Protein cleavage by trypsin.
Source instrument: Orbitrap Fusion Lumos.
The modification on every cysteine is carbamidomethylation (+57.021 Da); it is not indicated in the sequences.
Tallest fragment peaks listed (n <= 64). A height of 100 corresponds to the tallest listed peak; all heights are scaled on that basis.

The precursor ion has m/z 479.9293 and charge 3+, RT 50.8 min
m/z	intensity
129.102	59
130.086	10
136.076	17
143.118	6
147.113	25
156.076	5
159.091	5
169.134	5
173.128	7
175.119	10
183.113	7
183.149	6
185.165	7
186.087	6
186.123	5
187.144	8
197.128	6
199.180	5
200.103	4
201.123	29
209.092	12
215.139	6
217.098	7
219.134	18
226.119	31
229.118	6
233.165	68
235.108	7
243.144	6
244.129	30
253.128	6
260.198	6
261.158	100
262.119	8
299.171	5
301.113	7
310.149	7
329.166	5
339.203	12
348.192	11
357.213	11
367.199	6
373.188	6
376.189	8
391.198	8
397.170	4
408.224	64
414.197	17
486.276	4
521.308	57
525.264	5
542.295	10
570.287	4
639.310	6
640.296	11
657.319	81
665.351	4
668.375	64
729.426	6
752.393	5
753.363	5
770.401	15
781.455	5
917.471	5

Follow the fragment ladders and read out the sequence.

At charge 3+, a precursor m/z of 479.9293 gives a neutral mass of 1436.766 Da.

For the y series, read from the C-terminus and start from water plus a proton (19.018):
y1 147.113: +128.095 = K
y2 261.158: +114.045 = N
y3 408.224: +147.066 = F
y4 521.308: +113.084 = L/I
y5 668.375: +147.067 = F
y6 781.455: +113.080 = L/I
Last y -> MH+ (whole peptide): 656.32 = an open gap

b ions: N-terminus first, starting mass one proton (1.007):
b2 244.129: +243.122 = a gap (could be D + K, or R + S, in either order)
b3 357.213: +113.084 = L/I
b5 542.295: +185.082 = a gap (could be A + N, or G + Q, in either order)
b6 657.319: +115.024 = D
b7 770.401: +113.082 = L/I
b8 917.471: +147.070 = F

Together the steps give {243.122}L{185.082}DLFLFNK, with each open stretch written as its mass. Each L may be isoleucine.

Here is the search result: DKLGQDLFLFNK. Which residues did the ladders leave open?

243.122 Da is DK, whose residues add up to 243.122.
185.082 Da is GQ, whose residues add up to 185.080.
Peptide mass: 1436.766 Da (calculated).

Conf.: secure, 99%
Fragment ions: 147.113 [y1 +K] | 261.158 [y2 +N] | 408.224 [y3 +F] | 521.308 [y4 +L] | 668.375 [y5 +F] | 781.455 [y6 +L] | 244.129 [b2 +DK] | 357.213 [b3 +L] | 542.295 [b5 +GQ] | 657.319 [b6 +D] | 329.166 [b6++] | 770.401 [b7 +L] | 917.471 [b8 +F] | 129.102 [y1-H2O] | 130.086 [y1-NH3] | 243.144 [y2-H2O] | 391.198 [y3-NH3] | 226.119 [b2-H2O] | 339.203 [b3-H2O] | 525.264 [b5-NH3] | 639.310 [b6-H2O] | 640.296 [b6-NH3] | 752.393 [b7-H2O] | 186.087 [internal-GQ] | 201.123 [internal-DL-CO] | 229.118 [internal-DL] | 262.119 [internal-FN] | 299.171 [internal-LGQ] | 301.113 [internal-GQD] | 376.189 [internal-DLF] | 414.197 [internal-LGQD]